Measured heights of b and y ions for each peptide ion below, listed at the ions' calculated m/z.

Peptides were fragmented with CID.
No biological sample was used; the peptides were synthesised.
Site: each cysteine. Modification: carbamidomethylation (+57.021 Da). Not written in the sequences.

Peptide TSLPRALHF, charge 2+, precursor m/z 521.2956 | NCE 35
[
166.086/4% <y1>,
189.087/3% <b2>,
244.137/1% <y4++>,
278.166/1% <b5++>,
302.171/1% <b3>,
303.145/16% <y2>,
322.187/1% <y5++>,
370.714/14% <y6++>,
399.224/1% <b4>,
416.229/8% <y3>,
427.256/26% <y7++>,
438.756/100% <b8++>,
470.772/7% <y8++>,
487.266/1% <y4>,
555.325/2% <b5>,
626.362/4% <b6>,
643.367/3% <y5>,
739.446/44% <b7>,
740.420/65% <y6>,
853.504/6% <y7>,
876.505/7% <b8>,
940.536/1% <y8>
]

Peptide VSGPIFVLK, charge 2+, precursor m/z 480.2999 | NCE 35
[
147.113/3% <y1>,
187.108/27% <b2>,
244.129/1% <b3>,
260.197/4% <y2>,
310.213/1% <y5++>,
341.182/1% <b4>,
358.739/8% <y6++>,
359.265/8% <y3>,
387.250/30% <y7++>,
430.766/7% <y8++>,
454.266/3% <b5>,
506.334/5% <y4>,
601.334/1% <b6>,
619.418/2% <y5>,
700.403/3% <b7>,
716.471/12% <y6>,
773.492/100% <y7>,
813.487/7% <b8>,
860.524/35% <y8>
]

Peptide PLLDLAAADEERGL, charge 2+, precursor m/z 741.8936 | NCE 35
[
211.144/3% <b2>,
324.228/8% <b3>,
345.224/6% <y3>,
395.190/2% <y7++>,
430.709/1% <y8++>,
439.255/50% <b4>,
466.228/2% <y9++>,
474.267/13% <y4>,
522.770/1% <y10++>,
552.339/23% <b5>,
580.283/1% <y11++>,
603.310/23% <y5>,
623.376/35% <b6>,
636.825/2% <y12++>,
647.836/49% <b12++>,
676.346/23% <b13++>,
693.367/1% <y13++>,
694.413/33% <b7>,
718.337/48% <y6>,
765.451/16% <b8>,
789.374/71% <y7>,
860.411/100% <y8>,
880.477/14% <b9>,
931.448/90% <y9>,
1009.520/6% <b10>,
1044.532/35% <y10>,
1138.563/5% <b11>,
1159.559/30% <y11>,
1272.643/30% <y12>,
1294.664/1% <b12>,
1351.685/1% <b13>,
1385.727/3% <y13>
]